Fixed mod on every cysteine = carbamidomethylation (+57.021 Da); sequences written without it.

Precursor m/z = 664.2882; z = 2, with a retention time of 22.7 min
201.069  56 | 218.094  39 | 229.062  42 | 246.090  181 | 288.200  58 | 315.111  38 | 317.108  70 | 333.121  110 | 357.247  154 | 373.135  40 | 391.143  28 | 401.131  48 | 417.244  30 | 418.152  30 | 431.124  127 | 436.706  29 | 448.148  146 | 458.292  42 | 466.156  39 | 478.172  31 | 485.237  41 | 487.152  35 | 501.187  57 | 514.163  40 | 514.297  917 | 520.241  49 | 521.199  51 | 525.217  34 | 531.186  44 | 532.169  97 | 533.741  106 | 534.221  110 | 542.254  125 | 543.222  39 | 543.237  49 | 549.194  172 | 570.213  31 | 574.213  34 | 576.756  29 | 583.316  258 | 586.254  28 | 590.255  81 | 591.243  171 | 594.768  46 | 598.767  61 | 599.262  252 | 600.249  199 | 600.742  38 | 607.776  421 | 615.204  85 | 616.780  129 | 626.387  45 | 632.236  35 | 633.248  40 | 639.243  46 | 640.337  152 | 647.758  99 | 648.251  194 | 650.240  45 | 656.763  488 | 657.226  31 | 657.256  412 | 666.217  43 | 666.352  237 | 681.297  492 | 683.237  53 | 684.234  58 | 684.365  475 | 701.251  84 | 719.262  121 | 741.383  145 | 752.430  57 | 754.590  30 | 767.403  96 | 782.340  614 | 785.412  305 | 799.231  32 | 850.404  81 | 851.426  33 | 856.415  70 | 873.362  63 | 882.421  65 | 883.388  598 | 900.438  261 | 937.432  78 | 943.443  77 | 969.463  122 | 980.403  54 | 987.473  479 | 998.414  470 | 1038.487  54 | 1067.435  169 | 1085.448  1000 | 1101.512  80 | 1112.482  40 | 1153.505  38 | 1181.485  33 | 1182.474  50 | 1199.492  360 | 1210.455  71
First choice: SSDTSGS[+79.9663]PATPLK [probable, 85%]; else none of these [outside chance, 15%]
Theoretical neutral mass: 1326.5704 Da
Precursor error: -6.5 ppm
Bonds covered: 9 of 12
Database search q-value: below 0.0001
Source protein: Amyloid beta A4 precursor protein-binding family B member 1-interacting protein (APBB1IP, Q7Z5R6)
Location: 525-537
Protein's organism: Homo sapiens
Ions assigned: y3 357.247 | y8 850.404 | y9 937.432 | b10-H3PO4 873.362 | y8-H3PO4 752.430 | y10 1038.487 | y6 626.387 | y4 458.292 | b4-H2O 373.135 | y11 1153.505 | b12 1181.485 | b8 799.231 | b5 478.172 | b4 391.143

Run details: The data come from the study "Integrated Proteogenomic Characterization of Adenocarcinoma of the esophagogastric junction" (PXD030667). The sample was taken from Homo sapiens. Protein cleavage by trypsin. Instrument of acquisition: autoflex.